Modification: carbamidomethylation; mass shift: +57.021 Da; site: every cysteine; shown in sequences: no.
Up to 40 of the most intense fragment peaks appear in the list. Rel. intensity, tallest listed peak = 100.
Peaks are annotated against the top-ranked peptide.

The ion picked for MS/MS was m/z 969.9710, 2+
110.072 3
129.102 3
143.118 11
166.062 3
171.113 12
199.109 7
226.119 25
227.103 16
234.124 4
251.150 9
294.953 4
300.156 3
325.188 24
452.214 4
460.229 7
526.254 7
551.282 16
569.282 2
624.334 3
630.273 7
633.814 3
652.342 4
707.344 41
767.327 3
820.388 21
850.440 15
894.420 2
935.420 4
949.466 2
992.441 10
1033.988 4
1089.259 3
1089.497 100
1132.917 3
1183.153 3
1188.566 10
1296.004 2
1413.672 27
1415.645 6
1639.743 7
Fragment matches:
- 630.273: y6
- 767.327: y7 +H
- 935.420: y9 +PA
- 992.441: y10 +G
- 1089.497: y11 +P
- 1188.566: y12 +V
- 1413.672: y14 +PQ
- 707.344: y14 2+
- 820.388: y16 2+ +PE
- 171.113: b2 +GL
- 300.156: b3 +E
- 526.254: b5 +PE
- 850.440: b8 +PQV
- 143.118: a2
- 199.109: EP-CO internal
- 226.119: PQ internal
- 227.103: EP internal
- 325.188: PQV internal
- 452.214: PEPQ internal
- 460.229: PGPAH internal
- 551.282: PEPQV internal
- 110.072: Imm-H
Candidate sequences:
  GLEPEPQVPGPAHGPAQEE (confidence 99%)
PTMs: none
Elemental formula: C84H127N23O30
Calculated mass: 1937.9119 Da
Precursor error: +8.0 ppm
Matched intensity: 85%
Source protein: Zinc finger protein 232 (ZNF232, Q9UNY5)
Protein positions: 160-178
Taxon: Homo sapiens
Residues the ladder does not order: G1-L2, P4-E5, P6-Q7, P11-A12, G14-E19

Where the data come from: Sampled organism(s): Homo sapiens. Fragmented by HCD.